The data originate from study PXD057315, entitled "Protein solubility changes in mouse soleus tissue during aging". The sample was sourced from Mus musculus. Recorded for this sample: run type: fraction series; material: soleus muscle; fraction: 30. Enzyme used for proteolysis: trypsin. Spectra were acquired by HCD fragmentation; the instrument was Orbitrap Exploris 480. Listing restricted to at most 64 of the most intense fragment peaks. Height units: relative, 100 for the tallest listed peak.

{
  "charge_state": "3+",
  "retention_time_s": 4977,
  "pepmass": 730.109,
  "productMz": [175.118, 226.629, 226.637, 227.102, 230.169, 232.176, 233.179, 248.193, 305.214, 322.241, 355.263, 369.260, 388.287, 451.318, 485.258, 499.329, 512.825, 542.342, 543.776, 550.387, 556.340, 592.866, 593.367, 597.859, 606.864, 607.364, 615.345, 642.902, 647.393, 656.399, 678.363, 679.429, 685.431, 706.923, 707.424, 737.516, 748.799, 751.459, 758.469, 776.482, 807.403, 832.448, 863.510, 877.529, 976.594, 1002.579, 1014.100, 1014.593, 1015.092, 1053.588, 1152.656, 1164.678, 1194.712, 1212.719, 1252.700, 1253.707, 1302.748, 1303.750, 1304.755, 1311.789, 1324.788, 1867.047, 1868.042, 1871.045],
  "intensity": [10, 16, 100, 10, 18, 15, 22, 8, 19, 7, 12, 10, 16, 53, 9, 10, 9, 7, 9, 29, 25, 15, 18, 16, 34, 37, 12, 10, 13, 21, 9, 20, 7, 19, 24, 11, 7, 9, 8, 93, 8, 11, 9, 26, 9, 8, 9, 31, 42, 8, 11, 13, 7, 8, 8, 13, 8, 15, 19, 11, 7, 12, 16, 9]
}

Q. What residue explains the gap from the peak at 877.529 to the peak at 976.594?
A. With a residue mass of 99.068, valine (V) matches the gap of 99.065.

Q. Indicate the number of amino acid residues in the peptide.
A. Residue count: 11.

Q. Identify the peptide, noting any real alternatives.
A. (tmtpro)-K(tmtpro)TWSTVTPEVK(tmtpro) - near certain, 99%

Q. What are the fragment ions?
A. 451.318 [y1] | 550.387 [y2] | 679.429 [y3] | 776.482 [y4] | 877.529 [y5] | 976.594 [y6] | 1164.678 [y8] | 737.516 [b1] | 369.260 [b1++] | 512.825 [b3++] | 556.340 [b4++] | 1212.719 [b5] | 606.864 [b5++] | 1311.789 [b6] | 656.399 [b6++] | 706.923 [b7++] | 758.469 [y4-H2O] | 1194.712 [b5-H2O] | 597.859 [b5-H2O++] | 647.393 [b6-H2O++] | 305.214 [tag ion] | 607.364 [b5++ isotope] | 707.424 [b7++ isotope]

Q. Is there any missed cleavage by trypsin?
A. The number of missed sites is 1: after K1.